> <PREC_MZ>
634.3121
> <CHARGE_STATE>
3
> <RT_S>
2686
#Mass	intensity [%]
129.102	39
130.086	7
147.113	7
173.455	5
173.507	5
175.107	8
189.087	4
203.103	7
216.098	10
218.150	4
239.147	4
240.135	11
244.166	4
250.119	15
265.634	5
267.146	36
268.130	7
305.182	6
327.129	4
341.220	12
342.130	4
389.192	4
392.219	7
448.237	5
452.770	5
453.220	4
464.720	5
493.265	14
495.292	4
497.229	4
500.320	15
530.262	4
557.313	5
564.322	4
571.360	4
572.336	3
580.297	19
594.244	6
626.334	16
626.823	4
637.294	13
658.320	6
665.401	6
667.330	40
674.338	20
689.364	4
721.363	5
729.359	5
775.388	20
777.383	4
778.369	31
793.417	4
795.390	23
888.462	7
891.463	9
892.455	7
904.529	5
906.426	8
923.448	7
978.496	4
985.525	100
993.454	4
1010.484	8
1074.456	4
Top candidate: TTNKFEGLSQQSSTSSAK, very strong, 99%
Chemical formula: C78H129N23O32 | Matched intensity: 40% | Taxon: Homo sapiens | Measured neutral mass: 1899.914 Da | Order not fixed by the main ion series: N3-E6
Peak identities:
  147.113 y1+
  218.150 y2+
  305.182 y3+
  392.219 y4+
  493.265 y5+
  580.297 y6+
  667.330 y7+
  795.390 y8+
  923.448 y9+
  1010.484 y10+
  203.103 b2+
  721.363 b6+
  778.369 b7+
  891.463 b8+
  978.496 b9+
  129.102 y1-H2O+
  130.086 y1-NH3+
  777.383 y8-H2O+
  389.192 y8-H2O++
  906.426 y9-NH3+
  453.220 y9-H2O++
  993.454 y10-NH3+
  497.229 y10-NH3++
  175.107 a2+

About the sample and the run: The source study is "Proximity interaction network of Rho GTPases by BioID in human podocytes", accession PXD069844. The sample originates from Homo sapiens. Sample conditions: material: immortalized podocytes, streptavidin pulldown; treatment: BioID bait Cdc42; genotype: wild type. Protein cleavage by trypsin. Measured on Orbitrap Fusion.